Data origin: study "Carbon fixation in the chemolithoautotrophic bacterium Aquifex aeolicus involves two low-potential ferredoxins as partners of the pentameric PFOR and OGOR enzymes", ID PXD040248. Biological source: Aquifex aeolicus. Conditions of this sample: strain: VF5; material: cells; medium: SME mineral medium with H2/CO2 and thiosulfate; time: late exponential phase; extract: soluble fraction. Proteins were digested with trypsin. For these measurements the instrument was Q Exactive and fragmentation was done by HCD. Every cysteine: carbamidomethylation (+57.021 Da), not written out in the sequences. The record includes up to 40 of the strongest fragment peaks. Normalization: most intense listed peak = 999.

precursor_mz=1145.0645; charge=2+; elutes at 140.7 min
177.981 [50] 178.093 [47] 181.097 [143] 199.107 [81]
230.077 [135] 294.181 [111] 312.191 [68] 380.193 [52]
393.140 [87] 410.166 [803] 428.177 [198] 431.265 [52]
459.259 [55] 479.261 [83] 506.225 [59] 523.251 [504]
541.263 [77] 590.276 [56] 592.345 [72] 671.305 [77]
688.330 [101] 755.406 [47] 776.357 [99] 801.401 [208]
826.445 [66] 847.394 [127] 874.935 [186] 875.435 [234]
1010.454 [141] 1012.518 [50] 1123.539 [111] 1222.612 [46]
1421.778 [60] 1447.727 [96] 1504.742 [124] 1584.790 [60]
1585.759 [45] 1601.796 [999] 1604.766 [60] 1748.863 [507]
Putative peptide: DNPTIFPGPQVLYAWNEEAK
Estimated confidence: very strong, 99%
Modified residues: none | Monoisotopic mass: 2288.1113 Da | Explained intensity: 89% | Bond coverage: 12 of 19 | Taxon: Aquifex aeolicus
Matched peaks:
181.10  PT-H2O internal
199.11  PT internal
230.08  b2
294.18  PTI-H2O internal
312.19  PTI internal
380.19  PGPQ internal
410.17  b4-H2O
428.18  b4
459.26  PTIF internal
479.26  PGPQV internal
523.25  b5-H2O
541.26  b5
590.28  y5
592.35  PGPQVL internal
671.31  b6-NH3
688.33  b6
776.36  y6
801.40  y14++
847.39  y7
874.94  y15++
875.44  y15++ 13C
1010.45  y8
1123.54  y9
1222.61  y10
1447.73  y12
1504.74  y13
1601.80  y14
1748.86  y15